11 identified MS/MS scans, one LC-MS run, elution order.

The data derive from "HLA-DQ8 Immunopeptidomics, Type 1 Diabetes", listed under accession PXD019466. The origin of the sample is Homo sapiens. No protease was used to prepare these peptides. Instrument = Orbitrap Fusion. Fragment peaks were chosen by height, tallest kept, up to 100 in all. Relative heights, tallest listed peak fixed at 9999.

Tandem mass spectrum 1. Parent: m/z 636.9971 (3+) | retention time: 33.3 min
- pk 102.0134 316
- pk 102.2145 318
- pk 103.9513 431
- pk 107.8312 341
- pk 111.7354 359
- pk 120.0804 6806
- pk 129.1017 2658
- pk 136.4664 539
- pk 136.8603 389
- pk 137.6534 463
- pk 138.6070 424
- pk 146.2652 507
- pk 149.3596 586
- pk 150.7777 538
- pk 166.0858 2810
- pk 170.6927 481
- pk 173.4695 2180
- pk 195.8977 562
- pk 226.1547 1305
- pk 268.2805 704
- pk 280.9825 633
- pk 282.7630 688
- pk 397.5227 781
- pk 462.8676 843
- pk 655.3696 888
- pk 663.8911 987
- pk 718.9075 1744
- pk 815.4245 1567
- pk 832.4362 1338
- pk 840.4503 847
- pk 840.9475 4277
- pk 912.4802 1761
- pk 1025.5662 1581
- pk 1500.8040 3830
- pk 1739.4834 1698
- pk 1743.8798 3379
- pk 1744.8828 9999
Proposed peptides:
1. KPKATEEQLKTVM[Oxidation]ENF: 0.90
Mods: oxidation on M13
Calculated mass: 1907.9663 Da
Explained intensity: 40%
Peak assignments:
immonium F: 120.0804
y1+: 166.0858
b2+: 226.1547
b6+: 655.3696
b14++: 815.4245
b8+: 912.4802
b9+: 1025.5662
b13+: 1500.8040
b15+: 1743.8798

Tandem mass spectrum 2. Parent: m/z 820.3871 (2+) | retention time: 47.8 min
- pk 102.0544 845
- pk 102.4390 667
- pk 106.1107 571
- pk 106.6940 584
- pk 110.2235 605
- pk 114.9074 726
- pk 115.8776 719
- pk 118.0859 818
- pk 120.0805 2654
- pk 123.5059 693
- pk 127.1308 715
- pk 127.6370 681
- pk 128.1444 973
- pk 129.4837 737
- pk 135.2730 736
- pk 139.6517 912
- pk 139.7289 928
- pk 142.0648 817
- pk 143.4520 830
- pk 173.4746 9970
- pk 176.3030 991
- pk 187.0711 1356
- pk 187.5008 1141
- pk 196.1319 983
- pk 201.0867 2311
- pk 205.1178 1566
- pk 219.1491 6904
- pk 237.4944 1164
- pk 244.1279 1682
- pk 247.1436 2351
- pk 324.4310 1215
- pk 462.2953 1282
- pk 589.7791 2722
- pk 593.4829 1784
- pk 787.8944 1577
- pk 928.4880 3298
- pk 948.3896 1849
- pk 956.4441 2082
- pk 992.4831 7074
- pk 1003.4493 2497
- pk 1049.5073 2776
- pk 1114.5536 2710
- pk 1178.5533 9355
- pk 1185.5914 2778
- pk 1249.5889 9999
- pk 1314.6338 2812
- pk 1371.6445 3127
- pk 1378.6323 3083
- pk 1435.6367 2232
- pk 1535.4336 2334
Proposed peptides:
1. FVEIRM[Oxidation]AEGEAEGSV: 0.99
Mods: oxidation on M6
Calculated mass: 1638.7559 Da
Explained intensity: 64%
Peak assignments:
immonium E: 102.0544
y1+: 118.0859
immonium F: 120.0805
int. EG: 187.0711
int. AE: 201.0867
y2+: 205.1178
a2+: 219.1491
y3-H2O+: 244.1279
b2+: 247.1436
b10++: 589.7791
b8-CH4SO+: 928.4880
b8+: 992.4831
b9+: 1049.5073
b10-CH4SO+: 1114.5536
b10+: 1178.5533
b11-CH4SO+: 1185.5914
b11+: 1249.5889
b12-CH4SO+: 1314.6338
b13-CH4SO+: 1371.6445
b12+: 1378.6323
b13+: 1435.6367

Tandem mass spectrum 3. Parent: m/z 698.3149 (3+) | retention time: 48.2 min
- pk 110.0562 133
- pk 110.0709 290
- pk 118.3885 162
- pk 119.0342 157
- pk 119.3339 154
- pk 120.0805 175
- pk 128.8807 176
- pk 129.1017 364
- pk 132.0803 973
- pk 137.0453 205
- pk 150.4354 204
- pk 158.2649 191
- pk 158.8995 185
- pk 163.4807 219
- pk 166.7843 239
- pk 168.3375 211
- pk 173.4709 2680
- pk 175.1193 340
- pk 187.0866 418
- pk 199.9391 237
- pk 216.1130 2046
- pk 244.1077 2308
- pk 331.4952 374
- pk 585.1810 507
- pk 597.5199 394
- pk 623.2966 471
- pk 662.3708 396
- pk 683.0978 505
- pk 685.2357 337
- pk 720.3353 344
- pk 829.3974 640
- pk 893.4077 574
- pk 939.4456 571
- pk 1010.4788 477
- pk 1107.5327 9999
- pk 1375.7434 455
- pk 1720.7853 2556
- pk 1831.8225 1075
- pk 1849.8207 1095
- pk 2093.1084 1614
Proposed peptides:
1. GWETVEM[Oxidation]HPAYTEEELR: 0.90
Mods: oxidation on M7
Calculated mass: 2091.9208 Da
Explained intensity: 60%
Peak assignments:
immonium H: 110.0709
y1+: 175.1193
a2+: 216.1130
b2+: 244.1077
y7+: 939.4456
y8+: 1010.4788
y9+: 1107.5327
y14+: 1720.7853
y15-H2O+: 1831.8225
y15+: 1849.8207

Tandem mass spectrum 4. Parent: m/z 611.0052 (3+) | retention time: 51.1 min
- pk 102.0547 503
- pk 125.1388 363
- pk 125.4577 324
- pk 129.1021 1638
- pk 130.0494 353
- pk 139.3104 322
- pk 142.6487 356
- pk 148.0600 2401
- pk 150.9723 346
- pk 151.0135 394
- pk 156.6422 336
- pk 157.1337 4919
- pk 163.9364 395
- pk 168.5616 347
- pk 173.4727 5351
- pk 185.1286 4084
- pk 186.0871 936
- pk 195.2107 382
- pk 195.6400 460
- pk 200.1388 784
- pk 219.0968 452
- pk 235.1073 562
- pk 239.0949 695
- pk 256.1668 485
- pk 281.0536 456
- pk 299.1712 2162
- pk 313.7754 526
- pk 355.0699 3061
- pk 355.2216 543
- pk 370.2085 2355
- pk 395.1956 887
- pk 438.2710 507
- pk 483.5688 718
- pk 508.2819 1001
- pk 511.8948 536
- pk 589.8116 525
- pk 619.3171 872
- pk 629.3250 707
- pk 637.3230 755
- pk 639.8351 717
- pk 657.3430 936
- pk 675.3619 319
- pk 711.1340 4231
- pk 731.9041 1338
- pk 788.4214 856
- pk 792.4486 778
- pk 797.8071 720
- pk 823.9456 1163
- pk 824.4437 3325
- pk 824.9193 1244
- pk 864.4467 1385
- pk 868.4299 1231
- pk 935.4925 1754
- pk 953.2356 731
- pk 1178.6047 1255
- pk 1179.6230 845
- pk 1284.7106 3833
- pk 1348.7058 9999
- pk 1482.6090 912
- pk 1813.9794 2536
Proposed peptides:
1. ALANIAVDKANLEIM[Oxidation]TK: 0.99
Mods: oxidation on M15
Calculated mass: 1829.9921 Da
Explained intensity: 49%
Peak assignments:
immonium E: 102.0547
y1-H2O+: 129.1021
a2+: 157.1337
b2+: 185.1286
b3+: 256.1668
int. LAN: 299.1712
b4+: 370.2085
y3+: 395.1956
y4+: 508.2819
y10++: 589.8116
y5-H2O+: 619.3171
y5+: 637.3230
y14++: 788.4214
y15++: 823.9456
y7+: 864.4467
y8+: 935.4925
y10+: 1178.6047
y12-CH4SO+: 1284.7106
y12+: 1348.7058

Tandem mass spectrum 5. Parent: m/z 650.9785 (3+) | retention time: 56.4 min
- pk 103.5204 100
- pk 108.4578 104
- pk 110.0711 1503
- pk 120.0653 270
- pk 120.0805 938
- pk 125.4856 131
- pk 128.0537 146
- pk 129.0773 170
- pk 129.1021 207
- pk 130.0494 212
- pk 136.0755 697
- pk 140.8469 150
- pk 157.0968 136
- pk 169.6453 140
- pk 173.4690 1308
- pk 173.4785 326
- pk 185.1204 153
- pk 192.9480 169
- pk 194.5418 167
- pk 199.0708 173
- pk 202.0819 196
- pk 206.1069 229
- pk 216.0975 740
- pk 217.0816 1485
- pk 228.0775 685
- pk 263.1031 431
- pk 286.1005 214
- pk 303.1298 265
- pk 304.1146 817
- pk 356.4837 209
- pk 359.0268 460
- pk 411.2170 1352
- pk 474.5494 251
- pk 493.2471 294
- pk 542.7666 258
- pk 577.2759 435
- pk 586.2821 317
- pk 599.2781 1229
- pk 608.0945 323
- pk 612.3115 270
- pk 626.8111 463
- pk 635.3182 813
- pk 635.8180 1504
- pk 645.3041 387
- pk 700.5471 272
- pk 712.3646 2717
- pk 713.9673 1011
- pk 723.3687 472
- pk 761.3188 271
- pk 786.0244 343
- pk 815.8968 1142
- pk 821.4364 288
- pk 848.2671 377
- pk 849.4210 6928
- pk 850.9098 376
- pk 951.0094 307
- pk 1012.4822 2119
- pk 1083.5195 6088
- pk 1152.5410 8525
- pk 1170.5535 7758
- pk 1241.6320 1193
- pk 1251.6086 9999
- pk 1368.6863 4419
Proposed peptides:
1. SPREELHYASVVFDSNT: 0.99
Mods: none
Calculated mass: 1949.9119 Da
Explained intensity: 79%
Peak assignments:
immonium H: 110.0711
y1+: 120.0653
immonium F: 120.0805
immonium Y: 136.0755
a2+: 157.0968
int. SN: 202.0819
y2-H2O+: 216.0975
y2-NH3+: 217.0816
int. FD: 263.1031
y3-H2O+: 303.1298
y3-NH3+: 304.1146
b5+: 599.2781
b11++: 635.3182
precursor-NH3+++: 645.3041
b6+: 712.3646
b14++: 815.8968
b7+: 849.4210
b8+: 1012.4822
b9+: 1083.5195
b10-H2O+: 1152.5410
b10+: 1170.5535
b11-H2O+: 1251.6086
b12+: 1368.6863

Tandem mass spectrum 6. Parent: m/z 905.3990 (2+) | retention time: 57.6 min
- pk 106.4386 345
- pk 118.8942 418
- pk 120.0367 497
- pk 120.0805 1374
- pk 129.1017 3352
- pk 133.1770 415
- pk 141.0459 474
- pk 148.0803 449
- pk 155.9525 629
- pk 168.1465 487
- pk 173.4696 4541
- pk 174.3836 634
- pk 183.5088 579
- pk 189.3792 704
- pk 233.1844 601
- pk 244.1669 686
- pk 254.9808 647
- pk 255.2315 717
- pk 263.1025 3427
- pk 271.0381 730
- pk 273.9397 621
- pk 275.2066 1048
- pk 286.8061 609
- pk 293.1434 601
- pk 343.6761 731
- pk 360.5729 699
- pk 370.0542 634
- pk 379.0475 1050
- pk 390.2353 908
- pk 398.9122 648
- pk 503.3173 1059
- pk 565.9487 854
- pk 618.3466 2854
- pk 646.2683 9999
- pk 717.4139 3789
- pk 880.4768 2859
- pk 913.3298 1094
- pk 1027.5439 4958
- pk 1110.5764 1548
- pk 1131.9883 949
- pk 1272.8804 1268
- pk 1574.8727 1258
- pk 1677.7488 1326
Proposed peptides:
1. FDEDEM[Oxidation]FYVDLDKK: 0.99
Mods: oxidation on M6
Calculated mass: 1808.7815 Da
Explained intensity: 43%
Peak assignments:
immonium F: 120.0805
y1-H2O+: 129.1017
b2+: 263.1025
y2+: 275.2066
y3+: 390.2353
y4+: 503.3173
y5+: 618.3466
y6+: 717.4139
y7+: 880.4768
y8+: 1027.5439
y9-CH4SO+: 1110.5764

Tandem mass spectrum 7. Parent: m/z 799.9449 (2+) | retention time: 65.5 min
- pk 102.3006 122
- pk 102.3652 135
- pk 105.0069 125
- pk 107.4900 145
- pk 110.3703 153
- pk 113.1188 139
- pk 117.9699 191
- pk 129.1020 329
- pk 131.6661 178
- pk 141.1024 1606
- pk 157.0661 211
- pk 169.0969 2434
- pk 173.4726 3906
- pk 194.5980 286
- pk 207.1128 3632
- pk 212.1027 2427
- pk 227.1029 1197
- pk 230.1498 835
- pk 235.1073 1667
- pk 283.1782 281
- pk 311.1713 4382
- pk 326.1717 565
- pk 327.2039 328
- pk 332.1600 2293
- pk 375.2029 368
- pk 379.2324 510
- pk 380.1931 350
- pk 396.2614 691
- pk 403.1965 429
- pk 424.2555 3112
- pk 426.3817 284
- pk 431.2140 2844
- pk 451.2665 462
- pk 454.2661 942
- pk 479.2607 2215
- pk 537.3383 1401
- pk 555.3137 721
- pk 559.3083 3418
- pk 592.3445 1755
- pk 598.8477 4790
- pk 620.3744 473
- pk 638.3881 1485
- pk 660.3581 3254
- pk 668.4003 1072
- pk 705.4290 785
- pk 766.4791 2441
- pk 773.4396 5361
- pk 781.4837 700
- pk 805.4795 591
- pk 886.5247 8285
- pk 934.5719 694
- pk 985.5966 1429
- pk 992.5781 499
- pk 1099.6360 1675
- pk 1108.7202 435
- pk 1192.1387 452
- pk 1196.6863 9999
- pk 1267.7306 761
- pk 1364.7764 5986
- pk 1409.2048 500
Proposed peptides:
1. SFPAPNVILTKPEVS: 0.99
Mods: none
Calculated mass: 1597.8716 Da
Explained intensity: 82%
Peak assignments:
int. PA-CO: 141.1024
int. PA: 169.0969
a2+: 207.1128
int. PN: 212.1027
int. PE: 227.1029
int. TK: 230.1498
b2+: 235.1073
int. PNV: 311.1713
int. PEV: 326.1717
int. NVI: 327.2039
b3+: 332.1600
a4+: 375.2029
int. PAPN: 380.1931
b4+: 403.1965
int. PNVI: 424.2555
y4+: 431.2140
int. KPEV: 454.2661
int. PAPNV: 479.2607
int. PNVIL: 537.3383
y5+: 559.3083
int. PAPNVI: 592.3445
y11++: 598.8477
int. PNVILT: 638.3881
y6+: 660.3581
y7+: 773.4396
y8+: 886.5247
y9+: 985.5966
y10+: 1099.6360
y11+: 1196.6863
y12+: 1267.7306
y13+: 1364.7764

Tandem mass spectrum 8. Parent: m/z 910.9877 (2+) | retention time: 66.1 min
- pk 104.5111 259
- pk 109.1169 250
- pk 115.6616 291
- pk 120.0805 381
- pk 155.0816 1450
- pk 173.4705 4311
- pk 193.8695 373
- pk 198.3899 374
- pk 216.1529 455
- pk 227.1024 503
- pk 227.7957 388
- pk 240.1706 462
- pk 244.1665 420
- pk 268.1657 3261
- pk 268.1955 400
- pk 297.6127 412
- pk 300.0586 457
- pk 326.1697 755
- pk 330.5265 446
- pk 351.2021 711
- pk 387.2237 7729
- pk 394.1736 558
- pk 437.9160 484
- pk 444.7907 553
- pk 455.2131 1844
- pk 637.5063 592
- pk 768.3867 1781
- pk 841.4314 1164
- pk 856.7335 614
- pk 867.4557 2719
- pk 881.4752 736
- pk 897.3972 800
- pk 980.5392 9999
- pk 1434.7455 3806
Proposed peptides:
1. GPKEGEAVVLPEVEPGLT: 0.90
Mods: none
Calculated mass: 1819.9567 Da
Explained intensity: 70%
Peak assignments:
b2+: 155.0816
int. PE: 227.1024
int. PGL: 268.1657
int. PEV: 326.1697
y4+: 387.2237
int. PEVE: 455.2131
b8+: 768.3867
y8+: 841.4314
b9+: 867.4557
b10+: 980.5392
b14+: 1434.7455

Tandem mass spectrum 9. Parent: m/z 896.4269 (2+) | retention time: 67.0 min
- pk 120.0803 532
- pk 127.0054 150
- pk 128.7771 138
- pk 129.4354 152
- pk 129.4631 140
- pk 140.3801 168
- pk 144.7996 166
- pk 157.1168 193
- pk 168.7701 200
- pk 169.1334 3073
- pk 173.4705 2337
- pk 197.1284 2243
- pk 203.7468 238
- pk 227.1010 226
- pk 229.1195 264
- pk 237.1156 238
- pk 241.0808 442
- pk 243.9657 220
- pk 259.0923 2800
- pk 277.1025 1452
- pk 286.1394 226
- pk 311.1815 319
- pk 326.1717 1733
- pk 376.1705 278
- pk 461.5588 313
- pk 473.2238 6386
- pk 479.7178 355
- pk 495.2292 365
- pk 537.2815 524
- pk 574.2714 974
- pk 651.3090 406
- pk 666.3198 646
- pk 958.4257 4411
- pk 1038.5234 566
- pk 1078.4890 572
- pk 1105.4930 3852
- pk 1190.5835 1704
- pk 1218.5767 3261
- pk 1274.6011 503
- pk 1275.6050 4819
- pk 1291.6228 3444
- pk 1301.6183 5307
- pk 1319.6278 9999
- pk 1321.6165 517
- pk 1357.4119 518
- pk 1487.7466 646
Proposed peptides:
1. GPRPEEYEFLTPVEE: 0.99
Mods: none
Calculated mass: 1790.8363 Da
Explained intensity: 80%
Peak assignments:
immonium F: 120.0803
int. PV-CO: 169.1334
int. PV: 197.1284
int. PE: 227.1010
int. VE: 229.1195
y2-H2O+: 259.0923
y2+: 277.1025
b3+: 311.1815
int. PVE: 326.1717
y3+: 376.1705
y4+: 473.2238
b8++: 479.7178
b5+: 537.2815
y5+: 574.2714
b11-H2O++: 651.3090
b6+: 666.3198
b8+: 958.4257
b9+: 1105.4930
a10+: 1190.5835
b10+: 1218.5767
a11+: 1291.6228
b11-H2O+: 1301.6183
b11+: 1319.6278

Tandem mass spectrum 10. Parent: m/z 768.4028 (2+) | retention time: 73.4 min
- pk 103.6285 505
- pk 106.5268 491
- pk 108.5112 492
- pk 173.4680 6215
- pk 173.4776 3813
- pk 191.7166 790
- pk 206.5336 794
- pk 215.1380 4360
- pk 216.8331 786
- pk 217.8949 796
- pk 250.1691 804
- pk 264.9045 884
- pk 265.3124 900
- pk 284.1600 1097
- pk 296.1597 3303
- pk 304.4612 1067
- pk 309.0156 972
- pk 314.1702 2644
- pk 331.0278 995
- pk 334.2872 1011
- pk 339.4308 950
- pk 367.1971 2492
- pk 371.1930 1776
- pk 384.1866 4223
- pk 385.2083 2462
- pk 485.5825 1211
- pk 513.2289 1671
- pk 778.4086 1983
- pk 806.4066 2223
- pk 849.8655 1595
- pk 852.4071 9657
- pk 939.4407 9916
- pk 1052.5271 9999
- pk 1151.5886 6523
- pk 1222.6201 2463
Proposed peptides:
1. EIAAVISPELEHLD: 0.99
Mods: none
Calculated mass: 1534.7879 Da
Explained intensity: 65%
Peak assignments:
a2+: 215.1380
b3-H2O+: 296.1597
b3+: 314.1702
b4-H2O+: 367.1971
y3+: 384.1866
b4+: 385.2083
y4+: 513.2289
y7+: 852.4071
y8+: 939.4407
y9+: 1052.5271
y10+: 1151.5886
y11+: 1222.6201

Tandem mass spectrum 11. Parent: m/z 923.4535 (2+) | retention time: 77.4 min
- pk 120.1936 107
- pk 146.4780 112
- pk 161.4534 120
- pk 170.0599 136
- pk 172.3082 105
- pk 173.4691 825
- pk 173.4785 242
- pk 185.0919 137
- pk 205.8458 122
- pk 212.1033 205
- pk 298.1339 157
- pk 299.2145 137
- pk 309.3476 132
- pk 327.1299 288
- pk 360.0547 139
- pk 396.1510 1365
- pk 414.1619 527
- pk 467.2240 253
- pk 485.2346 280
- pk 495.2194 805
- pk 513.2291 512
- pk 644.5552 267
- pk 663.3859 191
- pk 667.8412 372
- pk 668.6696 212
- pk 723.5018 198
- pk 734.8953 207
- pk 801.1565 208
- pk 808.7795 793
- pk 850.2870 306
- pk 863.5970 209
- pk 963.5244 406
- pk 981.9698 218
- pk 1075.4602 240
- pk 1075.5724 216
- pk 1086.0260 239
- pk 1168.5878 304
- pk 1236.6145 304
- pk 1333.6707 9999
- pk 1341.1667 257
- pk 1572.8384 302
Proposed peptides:
1. DPGGSVPSGEASAAFERLV: 0.90
Mods: none
Calculated mass: 1844.8905 Da
Explained intensity: 68%
Peak assignments:
a2+: 185.0919
int. PGG: 212.1033
b4+: 327.1299
b5-H2O+: 396.1510
b5+: 414.1619
a6+: 485.2346
b6-H2O+: 495.2194
b6+: 513.2291
y5+: 663.3859
y9+: 963.5244
y12+: 1236.6145
y13+: 1333.6707